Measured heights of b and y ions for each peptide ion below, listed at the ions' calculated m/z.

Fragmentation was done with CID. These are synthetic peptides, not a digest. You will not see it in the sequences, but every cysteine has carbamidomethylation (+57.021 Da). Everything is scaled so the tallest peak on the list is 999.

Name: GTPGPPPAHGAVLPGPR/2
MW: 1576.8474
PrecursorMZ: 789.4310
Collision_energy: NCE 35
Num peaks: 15
426.246 40 y4
539.330 20 y5
633.359 120 y13^2+
653.849 10 b15^2+
661.870 20 y14^2+
710.396 999 y15^2+
766.457 50 y8
812.405 20 b9
903.516 30 y9
1039.532 10 b12
1071.606 20 y11
1152.616 30 b13
1168.659 40 y12
1265.711 20 y13
1322.733 30 y14

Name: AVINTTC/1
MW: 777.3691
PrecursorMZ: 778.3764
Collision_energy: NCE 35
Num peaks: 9
280.096 177 y2
284.197 48 b3
381.144 193 y3
398.240 193 b4
495.187 758 y4
499.287 822 b5
600.335 999 b6
608.271 999 y5
707.339 48 y6

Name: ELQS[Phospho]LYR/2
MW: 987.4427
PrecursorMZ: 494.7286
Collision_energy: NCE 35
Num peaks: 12
175.119 420 y1
243.134 40 b2
338.182 999 y2
371.193 40 b3
373.665 430 y5^2+
430.207 30 y6^2+
451.266 120 y3
618.265 629 y4
651.275 20 b5
746.323 120 y5
814.338 50 b6
859.407 30 y6

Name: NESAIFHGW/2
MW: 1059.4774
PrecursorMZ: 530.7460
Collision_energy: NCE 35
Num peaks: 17
205.097 30 y1
244.093 400 b2
262.119 40 y2
331.125 80 b3
399.178 110 y3
400.190 40 b7^2+
402.162 80 b4
428.701 10 b8^2+
473.725 30 y8^2+
515.246 150 b5
546.246 350 y4
659.330 310 y5
662.314 40 b6
730.367 280 y6
799.373 110 b7
817.399 999 y7
856.395 60 b8

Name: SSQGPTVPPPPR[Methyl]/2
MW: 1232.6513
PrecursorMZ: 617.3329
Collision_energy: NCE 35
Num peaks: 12
360.151 20 b4
383.240 10 y3
437.761 10 y8^2+
466.272 30 y9^2+
480.293 20 y4
530.301 50 y10^2+
573.817 10 y11^2+
577.346 999 y5
657.320 290 b7
676.414 10 y6
874.515 40 y8
931.536 40 y9